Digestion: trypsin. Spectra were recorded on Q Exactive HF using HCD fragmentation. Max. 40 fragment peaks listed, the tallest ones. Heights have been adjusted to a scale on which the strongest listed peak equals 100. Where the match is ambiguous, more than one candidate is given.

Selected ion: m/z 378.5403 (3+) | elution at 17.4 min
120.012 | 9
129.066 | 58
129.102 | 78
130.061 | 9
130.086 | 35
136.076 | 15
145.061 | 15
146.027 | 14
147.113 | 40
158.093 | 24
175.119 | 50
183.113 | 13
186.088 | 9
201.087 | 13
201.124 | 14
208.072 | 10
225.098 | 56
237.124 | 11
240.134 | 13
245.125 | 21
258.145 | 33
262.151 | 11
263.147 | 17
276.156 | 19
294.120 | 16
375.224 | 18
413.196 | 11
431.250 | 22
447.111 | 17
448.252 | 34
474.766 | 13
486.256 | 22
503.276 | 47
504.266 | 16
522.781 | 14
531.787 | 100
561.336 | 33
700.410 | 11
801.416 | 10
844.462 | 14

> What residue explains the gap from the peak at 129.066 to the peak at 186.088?
Subtraction gives 57.022, which matches the residue mass of glycine (G) (57.021).

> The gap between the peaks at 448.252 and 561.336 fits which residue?
The two peaks differ by 113.084; this matches leucine or isoleucine (L/I), residue mass 113.084.

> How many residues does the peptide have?
12 residues long.

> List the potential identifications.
{"AGGSGSRISVSR": "99%"}

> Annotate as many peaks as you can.
129.066  b2
145.061  int GS
158.093  a3
175.119  y1
183.113  int IS-H2O
186.088  b3
201.124  int IS
245.125  y2-NH3
262.151  y2
431.250  y8++
448.252  y4
474.766  y9++
503.276  y10++
522.781  y11-H2O++
531.787  y11++
561.336  y5
700.410  y6-NH3
844.462  y8-NH3

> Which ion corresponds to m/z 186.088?
The ion observed at m/z 186.088 is b3. It represents the first 3 residues (AGG), charge 1+.

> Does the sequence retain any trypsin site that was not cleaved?
Cleavage did not occur after R7; the total is 1.

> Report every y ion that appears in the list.
y1, y2, y4, y5, y8, y9, y10 and y11.